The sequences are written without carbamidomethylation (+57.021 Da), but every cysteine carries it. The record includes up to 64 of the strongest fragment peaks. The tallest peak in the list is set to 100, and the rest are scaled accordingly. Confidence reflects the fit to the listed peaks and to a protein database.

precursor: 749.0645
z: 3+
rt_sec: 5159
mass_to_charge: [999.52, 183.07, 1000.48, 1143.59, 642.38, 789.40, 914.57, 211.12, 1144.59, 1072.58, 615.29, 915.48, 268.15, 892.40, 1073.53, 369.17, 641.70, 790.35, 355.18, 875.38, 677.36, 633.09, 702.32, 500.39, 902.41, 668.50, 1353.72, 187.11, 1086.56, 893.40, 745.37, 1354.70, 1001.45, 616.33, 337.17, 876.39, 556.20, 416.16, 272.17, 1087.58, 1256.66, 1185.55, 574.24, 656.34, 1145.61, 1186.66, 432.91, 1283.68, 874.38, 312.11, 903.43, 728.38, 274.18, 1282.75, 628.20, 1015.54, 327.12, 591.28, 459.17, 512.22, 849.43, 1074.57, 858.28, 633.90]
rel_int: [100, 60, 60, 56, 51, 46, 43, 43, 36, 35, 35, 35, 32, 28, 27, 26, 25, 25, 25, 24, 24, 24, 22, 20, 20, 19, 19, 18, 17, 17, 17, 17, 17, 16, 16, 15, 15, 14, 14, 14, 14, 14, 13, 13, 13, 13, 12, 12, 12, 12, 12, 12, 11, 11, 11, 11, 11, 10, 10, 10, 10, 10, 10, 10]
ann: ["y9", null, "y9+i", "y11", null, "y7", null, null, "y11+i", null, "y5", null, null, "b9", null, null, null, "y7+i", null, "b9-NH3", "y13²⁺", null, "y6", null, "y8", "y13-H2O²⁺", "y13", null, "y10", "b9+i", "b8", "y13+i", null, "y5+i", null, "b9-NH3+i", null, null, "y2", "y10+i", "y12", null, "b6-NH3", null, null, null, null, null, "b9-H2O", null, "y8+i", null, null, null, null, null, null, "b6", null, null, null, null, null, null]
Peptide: R[Deamidated]TFGGAPGFPLGSPLSSPVFPR
Estimated confidence: fairly confident, 85%
Mods: citrullination on R1
Formula: C105H157N27O28
Precursor mass error: +1.1 ppm
Share of listed intensity explained: 49%
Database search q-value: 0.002
Precursor neutral mass: 2244.172 Da

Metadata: Source organism: Homo sapiens. The sample: material: skeletal muscle biopsy; clinical group: healthy (no neuromuscular disorder); extract: whole tissue protein lysate, tryptic digest. Cleavage enzyme: trypsin. Spectra were acquired by HCD fragmentation; the instrument was Orbitrap Fusion Lumos. Expect fragment mass errors of up to 0.5 m/z.